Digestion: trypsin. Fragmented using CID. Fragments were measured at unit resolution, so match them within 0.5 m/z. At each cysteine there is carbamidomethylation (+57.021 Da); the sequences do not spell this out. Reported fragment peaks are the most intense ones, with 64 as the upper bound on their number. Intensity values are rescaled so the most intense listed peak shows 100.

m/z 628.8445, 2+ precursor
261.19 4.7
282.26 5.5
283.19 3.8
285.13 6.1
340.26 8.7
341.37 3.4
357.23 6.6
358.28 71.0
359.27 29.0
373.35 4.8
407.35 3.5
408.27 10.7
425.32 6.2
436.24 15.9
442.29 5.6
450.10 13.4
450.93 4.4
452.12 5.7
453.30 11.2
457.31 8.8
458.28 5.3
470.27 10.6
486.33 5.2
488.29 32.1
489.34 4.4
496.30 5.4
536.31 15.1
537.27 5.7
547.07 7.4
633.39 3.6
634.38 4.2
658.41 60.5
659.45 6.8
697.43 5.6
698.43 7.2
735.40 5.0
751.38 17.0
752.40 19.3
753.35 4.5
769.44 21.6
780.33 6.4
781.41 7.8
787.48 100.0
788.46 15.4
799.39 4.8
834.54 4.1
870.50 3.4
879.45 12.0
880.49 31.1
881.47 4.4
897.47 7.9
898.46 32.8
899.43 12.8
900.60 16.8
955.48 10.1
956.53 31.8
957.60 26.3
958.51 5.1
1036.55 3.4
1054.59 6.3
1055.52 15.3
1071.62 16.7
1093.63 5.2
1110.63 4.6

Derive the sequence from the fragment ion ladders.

The 2+ precursor at m/z 628.8445 corresponds to a neutral mass of 1255.674 Da.

y ladder (C-terminus first), start = water + proton (19.018):
y? 373.35: +354.33 = a gap that this step does not resolve
y? 488.29: +114.94 = D
y? 658.41: +170.12 = a mass that would fit A + V, or G + L/I
y? 787.48: +129.07 = E
y? 900.60: +113.12 = L/I
y? 957.60: +57.00 = G
y? 1071.62: +114.02 = N
Beyond the last y ion, up to the whole peptide (MH+): 185.06 = a mass that would fit A + N, or G + K/Q

b ladder, read from the N-terminal end, beginning with a proton (1.007):
b? 357.23: +356.22 = a gap that this step does not resolve
b? 470.27: +113.04 = L/I
b? 769.44: +299.17 = a mass that would fit L/I + W
b? 1110.63: +341.19 = a gap that this step does not resolve
From the end of the b ladder to the whole peptide (MH+, less water): 128.04 = K/Q

Across the two ladders, b 1110.63 to the complement of y 373.35: 226.29 = a mass that would fit E + P, or L/I + L/I

That gives [185.06]NGLE[170.12]D[226.29](K/Q); these steps do not settle the rest. Leu and Ile weigh the same, so both are written L.

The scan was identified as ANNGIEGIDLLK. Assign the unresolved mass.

Gap 185.06 -> AN (185.080)
Gap 170.12 -> GI (170.106)
Gap 226.29 -> LL (226.168)
Calculated mass 1255.677 Da; observed 1255.674 Da.

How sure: 99%
Ion assignments: 787.48 y7 | 658.41 y6 | 488.29 y4 | 957.60 y9 | 769.44 b8 | 752.40 b8-NH3 | 751.38 b8-H2O | 900.60 y8 | 1071.62 y10 | 788.46 y7 M+1 | 536.31 y10 2+ | 453.30 b5-NH3 | 470.27 b5 | 340.26 b4-NH3 | 659.45 y6 M+1 | 357.23 b4 | 1054.59 y10-NH3 | 442.29 a5 | 282.26 b3-H2O | 1093.63 b11-NH3 | 958.51 y9 M+1 | 373.35 y3 | 1110.63 b11 | 753.35 b8-NH3 M+1 | 489.34 y4 M+1